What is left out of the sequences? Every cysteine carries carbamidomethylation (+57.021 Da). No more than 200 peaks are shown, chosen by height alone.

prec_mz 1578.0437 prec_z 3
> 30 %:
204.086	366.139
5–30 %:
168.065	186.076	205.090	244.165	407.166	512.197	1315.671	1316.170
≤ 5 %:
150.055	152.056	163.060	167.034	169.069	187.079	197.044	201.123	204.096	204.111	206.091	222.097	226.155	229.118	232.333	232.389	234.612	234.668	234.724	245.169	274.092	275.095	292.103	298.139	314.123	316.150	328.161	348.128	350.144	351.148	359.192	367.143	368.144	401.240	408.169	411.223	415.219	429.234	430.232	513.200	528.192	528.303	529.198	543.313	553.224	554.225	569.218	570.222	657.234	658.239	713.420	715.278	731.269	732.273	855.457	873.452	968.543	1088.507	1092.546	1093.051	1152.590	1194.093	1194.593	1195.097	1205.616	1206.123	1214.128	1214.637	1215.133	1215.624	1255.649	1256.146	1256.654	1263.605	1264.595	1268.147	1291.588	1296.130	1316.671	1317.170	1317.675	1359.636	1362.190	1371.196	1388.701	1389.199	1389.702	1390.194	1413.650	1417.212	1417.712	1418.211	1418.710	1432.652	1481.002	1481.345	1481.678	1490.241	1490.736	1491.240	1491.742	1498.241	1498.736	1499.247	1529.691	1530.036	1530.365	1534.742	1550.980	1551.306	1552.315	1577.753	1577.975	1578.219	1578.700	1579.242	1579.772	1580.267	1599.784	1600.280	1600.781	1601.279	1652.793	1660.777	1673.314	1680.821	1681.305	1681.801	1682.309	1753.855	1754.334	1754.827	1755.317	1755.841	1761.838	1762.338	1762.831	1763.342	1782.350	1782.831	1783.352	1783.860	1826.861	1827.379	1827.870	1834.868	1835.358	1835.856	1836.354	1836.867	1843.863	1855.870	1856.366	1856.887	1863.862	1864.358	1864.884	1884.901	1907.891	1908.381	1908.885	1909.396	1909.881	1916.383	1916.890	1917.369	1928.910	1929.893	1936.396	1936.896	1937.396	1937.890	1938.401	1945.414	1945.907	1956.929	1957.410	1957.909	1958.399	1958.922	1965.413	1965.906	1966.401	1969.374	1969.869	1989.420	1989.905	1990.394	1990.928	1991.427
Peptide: unknown
Observed mass: 4731.109 Da

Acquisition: Digest: trypsin. Spectra were acquired by HCD fragmentation.